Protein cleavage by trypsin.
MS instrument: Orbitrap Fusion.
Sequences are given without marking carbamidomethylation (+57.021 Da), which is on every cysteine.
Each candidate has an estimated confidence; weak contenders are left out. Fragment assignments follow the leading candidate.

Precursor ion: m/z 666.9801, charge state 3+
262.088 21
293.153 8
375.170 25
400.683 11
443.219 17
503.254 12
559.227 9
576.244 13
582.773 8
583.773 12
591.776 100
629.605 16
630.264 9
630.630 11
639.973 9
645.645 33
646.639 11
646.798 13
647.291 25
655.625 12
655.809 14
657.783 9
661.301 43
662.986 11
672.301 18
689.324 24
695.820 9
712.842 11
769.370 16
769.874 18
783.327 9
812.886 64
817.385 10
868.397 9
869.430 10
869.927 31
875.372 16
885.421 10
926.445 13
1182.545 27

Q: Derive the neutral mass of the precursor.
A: 1997.918 Da, from (m/z − 1.00728) × 3.

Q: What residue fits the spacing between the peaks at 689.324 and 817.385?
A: Subtraction gives 128.061, which matches the residue mass of glutamine (Q) (128.059).

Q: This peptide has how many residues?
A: Residues: 18.

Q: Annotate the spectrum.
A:
- b2+, 262.088
- b3+, 375.170
- y8++, 443.219
- y4+, 503.254
- b5-NH3+, 559.227
- b5+, 576.244
- y11-H2O++, 582.773
- y11++, 591.776
- parent-CH4SO+++, 645.645
- y12-H2O++, 646.798
- y12-NH3++, 647.291
- y12++, 655.809
- parent-NH3+++, 661.301
- b6-NH3+, 672.301
- b6+, 689.324
- y14++, 769.370
- y14++ isotope, 769.874
- y15++, 812.886
- b7+, 817.385
- y8-NH3+, 868.397
- y16++, 869.430
- y8+, 885.421
- y17++, 926.445
- y11+, 1182.545

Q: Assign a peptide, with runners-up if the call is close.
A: M(+15.99)NLSNLQPAEGSTHNQNK, 0.99

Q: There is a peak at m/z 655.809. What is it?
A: m/z 655.809 = y12++; the last 12 residues (QPAEGSTHNQNK), charge 2+.

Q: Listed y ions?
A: y4, y8, y11, y12, y14, y15, y16 and y17.

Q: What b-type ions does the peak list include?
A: b2, b3, b5, b6 and b7.

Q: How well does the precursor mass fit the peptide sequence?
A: By calculation the m/z is 666.9814, which means an error of -2.0 ppm.